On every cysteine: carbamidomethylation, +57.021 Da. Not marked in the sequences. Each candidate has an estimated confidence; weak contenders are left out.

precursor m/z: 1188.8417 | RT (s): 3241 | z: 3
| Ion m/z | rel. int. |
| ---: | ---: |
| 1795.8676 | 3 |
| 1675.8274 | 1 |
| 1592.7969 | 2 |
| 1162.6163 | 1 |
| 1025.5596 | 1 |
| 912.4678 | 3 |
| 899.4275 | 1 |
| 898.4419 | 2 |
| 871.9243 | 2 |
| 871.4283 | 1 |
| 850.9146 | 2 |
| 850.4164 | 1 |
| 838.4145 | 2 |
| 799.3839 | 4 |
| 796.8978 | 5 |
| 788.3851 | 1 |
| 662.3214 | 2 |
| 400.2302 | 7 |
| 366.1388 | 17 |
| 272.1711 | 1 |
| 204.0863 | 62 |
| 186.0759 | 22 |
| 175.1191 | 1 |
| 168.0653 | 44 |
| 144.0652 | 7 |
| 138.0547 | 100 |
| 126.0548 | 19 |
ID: NSTQHIIHFDQPR carrying about 1972 Da of N-glycan of unsettled composition (0.90)
Observed mass: 3563.503 Da
Fragment assignments: HexNAc fragment oxonium (138.0547), HexNAc fragment oxonium (144.0652), HexNAc-2H2O oxonium (168.0653), y(1) (175.1191), HexNAc-H2O oxonium (186.0759), HexNAc oxonium (204.0863), y(2) (272.1711), HexHexNAc oxonium (366.1388), y(3) (400.2302), y(5) (662.3214), Y0²⁺ (796.8978), y(6) (799.3839), Y1²⁺ (898.4419), y(7) (912.4678), y(8) (1025.5596), y(9) (1162.6163), Y0 (1592.7969), Y1 (1795.8676)

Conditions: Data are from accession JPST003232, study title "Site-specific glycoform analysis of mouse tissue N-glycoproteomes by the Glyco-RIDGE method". Species of origin: Mus musculus. Sample conditions: material: kidney. Proteins were cut into peptides with trypsin. These spectra were measured on LTQ Orbitrap Velos.